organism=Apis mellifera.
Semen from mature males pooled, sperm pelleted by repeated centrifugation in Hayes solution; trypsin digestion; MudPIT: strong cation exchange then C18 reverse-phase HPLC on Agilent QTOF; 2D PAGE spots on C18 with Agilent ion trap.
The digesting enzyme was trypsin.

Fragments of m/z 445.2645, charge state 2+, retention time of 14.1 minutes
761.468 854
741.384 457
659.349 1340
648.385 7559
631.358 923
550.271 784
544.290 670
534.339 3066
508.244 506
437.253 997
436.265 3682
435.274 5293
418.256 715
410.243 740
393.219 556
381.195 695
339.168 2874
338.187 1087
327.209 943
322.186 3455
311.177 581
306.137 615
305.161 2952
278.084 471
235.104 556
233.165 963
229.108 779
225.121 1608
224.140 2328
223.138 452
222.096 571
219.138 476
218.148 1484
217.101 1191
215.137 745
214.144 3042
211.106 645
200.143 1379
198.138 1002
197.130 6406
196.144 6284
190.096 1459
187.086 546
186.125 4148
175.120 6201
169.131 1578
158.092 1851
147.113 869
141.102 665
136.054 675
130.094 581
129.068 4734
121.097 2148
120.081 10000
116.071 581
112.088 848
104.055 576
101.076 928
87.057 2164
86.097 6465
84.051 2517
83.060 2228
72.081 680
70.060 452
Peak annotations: 175.120: y1 +R | 322.186: y2 +F | 435.274: y3 +I | 534.339: y4 +V | 648.385: y5 +N | 761.468: y6 +I | 158.092: y1-NH3 | 305.161: y2-NH3 | 631.358: y5-NH3 | 224.140: b2-H2O | 225.121: b2-NH3 | 338.187: b3-H2O | 339.168: b3-NH3 | 437.253: b4-H2O | 436.265: p-H2O^2 | 327.209: INV internal | 72.081: imm(V) | 86.097: imm(L/I) | 87.057: imm(N) | 112.088: imm(R-NH3) | 120.081: imm(F)
Candidates, best first:
1) QINVIFR: 99%
Mods: none
Elemental formula: C41H68N12O10
Precursor mass error: -4.1 ppm
Bonds covered: 6 of 6
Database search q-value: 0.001
Order not shown by the fragments: none